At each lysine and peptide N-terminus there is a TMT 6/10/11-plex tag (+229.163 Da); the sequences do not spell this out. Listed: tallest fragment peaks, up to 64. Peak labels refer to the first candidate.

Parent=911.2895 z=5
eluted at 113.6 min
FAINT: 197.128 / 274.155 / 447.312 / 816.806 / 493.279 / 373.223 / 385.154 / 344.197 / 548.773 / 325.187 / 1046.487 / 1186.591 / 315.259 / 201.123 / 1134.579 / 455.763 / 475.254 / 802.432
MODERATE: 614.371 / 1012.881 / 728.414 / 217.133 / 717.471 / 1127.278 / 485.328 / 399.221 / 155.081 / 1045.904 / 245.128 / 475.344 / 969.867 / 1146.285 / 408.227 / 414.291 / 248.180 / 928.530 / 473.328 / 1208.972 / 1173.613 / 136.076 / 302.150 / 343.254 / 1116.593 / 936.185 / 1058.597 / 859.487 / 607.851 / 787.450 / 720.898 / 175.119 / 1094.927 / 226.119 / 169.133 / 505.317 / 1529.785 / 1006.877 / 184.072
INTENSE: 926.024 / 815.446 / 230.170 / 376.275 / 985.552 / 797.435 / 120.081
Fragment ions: 376.275 y1 | 475.344 y2 | 717.471 y4 | 1058.597 y7 | 607.851 y8 2+ | 720.898 y10 2+ | 926.024 y14 2+ | 859.487 y20 3+ | 936.185 y22 3+ | 969.867 y23 3+ | 1012.881 y24 3+ | 1045.904 y25 3+ | 1094.927 y26 3+ | 1127.278 y27 3+ | 1146.285 y28 3+ | 1208.972 y30 3+ | 343.254 b1 | 414.291 b2 | 485.328 b3 | 614.371 b4 | 728.414 b5 | 815.446 b6 | 928.530 b7 | 985.552 b8 | 1116.593 b9 | 1173.613 b10 | 797.435 b6-H2O | 315.259 a1 | 787.450 a6 | 155.081 int(GP) | 169.133 int(VP-CO) | 197.128 int(VP) | 201.123 int(SI) | 217.133 int(PF-CO) | 245.128 int(PF) | 302.150 int(GPF) | 344.197 int(PFV) | 120.081 imm. F | 230.170 cleaved tag
Candidate: IAAENSIGMGPFVETTEELVIRDPITVPERPEDLEVK (confidence 0.99)
Cleavages seen: 23 of 36 | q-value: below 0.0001 | Source protein: Titin (TTN, A0A5F5PKC5) | Residues: 17580-17616 | Measured neutral mass: 4551.411 Da | Residues whose order the peaks leave open: T16-E17, E18-D23, P24-V27, P28-E29, P31-D33, L34-E35

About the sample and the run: The specimen is from Equus caballus. The study asks which muscle proteins and pathways underlie susceptibility to recurrent exertional rhabdomyolysis in Thoroughbred racehorses. Gluteus medius biopsies from race-trained mares taken after exercise were compared between healthy controls and RER-susceptible horses (between episodes) by TMT-labelled quantitative proteomics; dantrolene-treated susceptible horses were studied by RNA-seq. The single deposited run is a merged TMT11 multiplex containing all samples. Sample details: strain: Thoroughbred; material: gluteus medius muscle; mixed groups: 5 RER-susceptible and 5 control horses in one TMT11 multiplex. Cleavage enzyme: trypsin. Measured on Q Exactive HF.